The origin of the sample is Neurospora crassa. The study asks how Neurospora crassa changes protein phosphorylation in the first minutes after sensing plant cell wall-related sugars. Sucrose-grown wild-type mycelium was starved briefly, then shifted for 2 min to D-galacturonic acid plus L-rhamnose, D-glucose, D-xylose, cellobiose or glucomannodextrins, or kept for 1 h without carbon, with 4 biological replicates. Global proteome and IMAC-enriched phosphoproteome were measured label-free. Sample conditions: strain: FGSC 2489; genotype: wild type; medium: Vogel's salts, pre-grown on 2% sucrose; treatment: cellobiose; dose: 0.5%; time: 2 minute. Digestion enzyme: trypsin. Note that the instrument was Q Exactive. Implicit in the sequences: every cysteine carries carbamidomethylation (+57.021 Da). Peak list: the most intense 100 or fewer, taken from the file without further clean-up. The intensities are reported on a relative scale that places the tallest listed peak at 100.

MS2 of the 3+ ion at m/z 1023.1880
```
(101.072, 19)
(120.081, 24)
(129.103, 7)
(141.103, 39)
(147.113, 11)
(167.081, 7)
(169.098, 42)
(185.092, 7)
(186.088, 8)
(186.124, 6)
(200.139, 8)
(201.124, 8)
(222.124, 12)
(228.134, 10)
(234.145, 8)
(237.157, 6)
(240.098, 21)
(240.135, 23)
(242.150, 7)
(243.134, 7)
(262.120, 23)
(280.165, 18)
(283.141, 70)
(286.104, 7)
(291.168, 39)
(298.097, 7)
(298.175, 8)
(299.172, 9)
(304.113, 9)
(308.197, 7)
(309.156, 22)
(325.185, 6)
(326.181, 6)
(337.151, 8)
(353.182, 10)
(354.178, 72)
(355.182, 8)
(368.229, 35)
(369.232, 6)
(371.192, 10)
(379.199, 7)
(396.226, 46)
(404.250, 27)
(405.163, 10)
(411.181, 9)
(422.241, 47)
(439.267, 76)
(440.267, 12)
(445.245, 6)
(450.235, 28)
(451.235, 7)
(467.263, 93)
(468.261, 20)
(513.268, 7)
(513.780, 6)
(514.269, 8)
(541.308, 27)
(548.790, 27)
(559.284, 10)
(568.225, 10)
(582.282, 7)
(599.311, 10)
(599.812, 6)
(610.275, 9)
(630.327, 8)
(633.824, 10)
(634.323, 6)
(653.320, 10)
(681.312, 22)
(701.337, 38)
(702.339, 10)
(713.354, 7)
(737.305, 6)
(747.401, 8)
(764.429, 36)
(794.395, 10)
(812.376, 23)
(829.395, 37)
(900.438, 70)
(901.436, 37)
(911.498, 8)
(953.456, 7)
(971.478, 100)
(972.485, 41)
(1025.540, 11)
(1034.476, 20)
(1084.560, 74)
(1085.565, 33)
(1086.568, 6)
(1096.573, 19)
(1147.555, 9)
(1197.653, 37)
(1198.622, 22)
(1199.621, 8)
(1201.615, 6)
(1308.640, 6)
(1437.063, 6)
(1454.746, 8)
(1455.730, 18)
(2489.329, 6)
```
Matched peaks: 147.113 [y1], 234.145 [y2], 291.168 [y3], 404.250 [y4], 541.308 [y5], 701.337 [y6], 829.395 [y7], 900.438 [y8], 971.478 [y9], 1084.560 [y10], 1197.653 [y11], 1454.746 [y13], 169.098 [b2], 240.135 [b3], 354.178 [b4], 467.263 [b5], 764.429 [b8], 911.498 [b9], 1025.540 [b10], 1096.573 [b11], 129.103 [y1-H2O], 812.376 [y7-NH3], 953.456 [y9-H2O], 222.124 [b3-H2O], 337.151 [b4-NH3], 450.235 [b5-NH3], 747.401 [b8-NH3], 141.103 [a2], 326.181 [a4], 439.267 [a5], 167.081 [internal PS-H2O], 185.092 [internal PS], 186.088 [internal AN], 200.139 [internal NL-CO], 201.124 [internal SI], 228.134 [internal NL], 242.150 [internal QL], 243.134 [internal IE], 262.120 [internal FN], 280.165 [internal LPS-H2O], 283.141 [internal PAN], 286.104 [internal STD-H2O], 298.097 [internal CH], 298.175 [internal LPS], 299.172 [internal ANL], 304.113 [internal STD], 325.185 [internal NLP], 353.182 [internal IEQ-H2O], 371.192 [internal IEQ], 396.226 [internal PANL], 405.163 [internal TSTD], 411.181 [internal CHI], 445.245 [internal PSIF], 630.327 [internal PSIFNA], 101.072 [immonium Q], 120.081 [immonium F], 355.182 [b4 isotope], 440.267 [a5 isotope], 451.235 [b5-NH3 isotope], 702.339 [y6 isotope], 901.436 [y8 isotope], 972.485 [y9 isotope], 1085.565 [y10 isotope], 1086.568 [y10 2nd isotope]
Likeliest peptide: APANLPSIFNATSTDIEQLLAAQCHIGSK - almost certain, 99%
Elemental formula: C133H215N37O44S
Mass error: -0.7 ppm
Backbone bonds with an ion: 20 of 28
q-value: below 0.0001
Taxon: Neurospora crassa
Precursor neutral mass: 3066.542 Da
Residues whose order the peaks leave open: A1-P2, P6-I8, T12-I16, E17-Q18